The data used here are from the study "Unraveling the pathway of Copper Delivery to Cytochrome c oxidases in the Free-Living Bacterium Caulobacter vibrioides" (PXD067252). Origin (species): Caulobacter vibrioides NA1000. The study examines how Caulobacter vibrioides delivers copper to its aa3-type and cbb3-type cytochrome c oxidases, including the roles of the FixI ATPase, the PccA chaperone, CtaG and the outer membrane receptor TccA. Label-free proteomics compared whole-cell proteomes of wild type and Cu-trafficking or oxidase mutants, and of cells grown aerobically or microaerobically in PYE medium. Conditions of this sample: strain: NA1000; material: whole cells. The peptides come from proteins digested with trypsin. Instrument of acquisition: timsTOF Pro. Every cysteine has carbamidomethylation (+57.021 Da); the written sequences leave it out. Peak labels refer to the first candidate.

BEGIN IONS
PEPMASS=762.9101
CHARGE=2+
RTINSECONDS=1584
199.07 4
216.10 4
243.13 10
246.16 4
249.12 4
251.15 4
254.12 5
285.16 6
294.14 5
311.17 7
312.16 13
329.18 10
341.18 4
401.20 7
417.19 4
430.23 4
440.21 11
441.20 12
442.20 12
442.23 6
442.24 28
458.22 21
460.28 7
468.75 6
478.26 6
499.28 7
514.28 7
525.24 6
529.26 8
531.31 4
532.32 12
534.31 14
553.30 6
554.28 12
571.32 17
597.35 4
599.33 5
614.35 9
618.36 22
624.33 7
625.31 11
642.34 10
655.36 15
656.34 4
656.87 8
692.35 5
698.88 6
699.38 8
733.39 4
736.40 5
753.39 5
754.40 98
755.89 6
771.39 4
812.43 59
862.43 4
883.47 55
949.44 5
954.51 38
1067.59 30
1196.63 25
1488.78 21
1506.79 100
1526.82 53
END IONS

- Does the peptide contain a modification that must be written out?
  Modifications to report: none.

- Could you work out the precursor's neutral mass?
  1523.806 Da, which is the difference m/z − 1.00728 multiplied by 2.

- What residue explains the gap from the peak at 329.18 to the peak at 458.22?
  They sit 129.04 apart, and that matches glutamate (E) (residue mass 129.04).

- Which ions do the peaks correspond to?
  199.07 b2-NH3+, 216.10 b2+, 243.13 internal-LE, 246.16 y2+, 311.17 b3-H2O+, 329.18 b3+, 440.21 b4-H2O+, 441.20 b4-NH3+, 442.24 y9++, 458.22 b4+, 460.28 y4+, 468.75 y10-H2O++, 534.31 y11++, 553.30 b5-H2O+, 554.28 b5-NH3+, 571.32 b5+, 614.35 a6+, 618.36 y6+, 624.33 b6-H2O+, 625.31 b6-NH3+, 642.34 b6+, 655.36 y13++, 698.88 y14++, 699.38 y14++ isotope, 753.39 b8-NH3+, 754.40 precursor-NH3++, 812.43 y8+, 883.47 y9+, 954.51 y10+, 1067.59 y11+, 1196.63 y12+

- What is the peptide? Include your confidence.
  QSLELAAGHSATIAR (99%)

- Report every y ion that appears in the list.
  y2, y4, y6, y8, y9, y10, y11, y12, y13 and y14.

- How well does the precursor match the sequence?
  Theoretical m/z = 762.9101, thus error = 0.0 ppm.

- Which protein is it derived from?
  histidine kinase (phyK, A0A0H3CDH4), residues 51 to 65.

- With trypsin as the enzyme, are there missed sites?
  The peptide contains none.